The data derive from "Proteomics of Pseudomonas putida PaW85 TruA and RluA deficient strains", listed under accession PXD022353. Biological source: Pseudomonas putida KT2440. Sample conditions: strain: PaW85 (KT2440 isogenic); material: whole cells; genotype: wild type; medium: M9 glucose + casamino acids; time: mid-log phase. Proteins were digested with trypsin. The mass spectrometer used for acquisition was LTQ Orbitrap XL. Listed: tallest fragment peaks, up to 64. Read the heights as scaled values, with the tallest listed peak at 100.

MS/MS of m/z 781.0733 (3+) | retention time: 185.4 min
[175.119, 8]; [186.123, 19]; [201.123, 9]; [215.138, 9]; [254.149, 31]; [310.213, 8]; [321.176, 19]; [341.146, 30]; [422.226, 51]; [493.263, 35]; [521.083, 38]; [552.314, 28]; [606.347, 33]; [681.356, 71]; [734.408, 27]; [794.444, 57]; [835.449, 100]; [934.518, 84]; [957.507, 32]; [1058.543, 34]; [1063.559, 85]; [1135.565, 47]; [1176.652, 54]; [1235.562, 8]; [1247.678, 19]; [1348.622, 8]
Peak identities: 321.18 (y3); 422.23 (y4); 493.26 (y5); 606.35 (y6); 734.41 (y7); 835.45 (y8); 934.52 (y9); 1063.56 (y10); 1176.65 (y11); 1247.68 (y12); 1135.57 (y23²⁺); 254.15 (b3-H2O); 201.12 (internal-TV)
Match: ATVTASASAGNYALEVTQLATSSK
Confidence: probable, 90%
Calculated monoisotopic mass: 2340.1809 Da | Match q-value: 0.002 | Species: Pseudomonas putida | Residues the ladder does not order: T2-Y12, S22-K24
Apparently also in the isolation window: WSVSPENAPDQATYIELTYR, charge 3, m/z 780.71; its peaks: 175.12 (y1); 552.31 (y4); 681.36 (y5); 794.44 (y6); 957.51 (y7)